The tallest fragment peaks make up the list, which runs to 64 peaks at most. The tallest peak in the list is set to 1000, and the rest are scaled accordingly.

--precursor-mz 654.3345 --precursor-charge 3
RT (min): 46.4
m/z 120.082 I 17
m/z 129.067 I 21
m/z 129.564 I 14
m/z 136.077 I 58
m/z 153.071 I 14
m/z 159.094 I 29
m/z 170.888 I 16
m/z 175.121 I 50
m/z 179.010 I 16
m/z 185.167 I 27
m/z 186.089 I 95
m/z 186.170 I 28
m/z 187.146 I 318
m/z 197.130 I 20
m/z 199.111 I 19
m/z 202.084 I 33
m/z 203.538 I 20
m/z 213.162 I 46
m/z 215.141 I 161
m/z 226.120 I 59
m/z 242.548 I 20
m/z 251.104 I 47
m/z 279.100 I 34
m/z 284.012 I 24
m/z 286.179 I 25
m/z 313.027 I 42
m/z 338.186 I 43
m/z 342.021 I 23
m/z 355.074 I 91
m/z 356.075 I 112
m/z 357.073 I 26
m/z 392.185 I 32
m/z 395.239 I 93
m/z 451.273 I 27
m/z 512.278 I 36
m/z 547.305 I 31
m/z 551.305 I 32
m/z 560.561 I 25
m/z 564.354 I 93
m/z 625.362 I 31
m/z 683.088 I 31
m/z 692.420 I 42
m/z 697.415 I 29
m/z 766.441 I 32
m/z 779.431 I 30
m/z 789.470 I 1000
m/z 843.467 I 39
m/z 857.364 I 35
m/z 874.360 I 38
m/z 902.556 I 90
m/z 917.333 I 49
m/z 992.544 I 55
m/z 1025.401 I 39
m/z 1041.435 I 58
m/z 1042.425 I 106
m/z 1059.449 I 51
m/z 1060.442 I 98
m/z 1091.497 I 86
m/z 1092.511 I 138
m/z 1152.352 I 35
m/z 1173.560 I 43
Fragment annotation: 175.121 = y1, 338.186 = y2, 451.273 = y3, 564.354 = y4, 692.420 = y5, 789.470 = y6, 395.239 = y6^2+, 902.556 = y7, 202.084 = b2, 874.360 = b9, 1059.449 = b11, 1041.435 = b11-18, 1042.425 = b11-17, 129.067 = internal-AG, 186.089 = internal-NA, 226.120 = internal-PQ, 136.077 = imm Y
Match: SNN[Deamidated]GTDVNAGQIPQLLYR [moderate, 80%]; or SNNGTDVN[Deamidated]AGQIPQLLYR [very low, 15%]
Localization is not certain.
Protein's organism: Homo sapiens

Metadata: Taxon: Homo sapiens. The proteins had been digested by trypsin. The spectra were recorded with HCD fragmentation.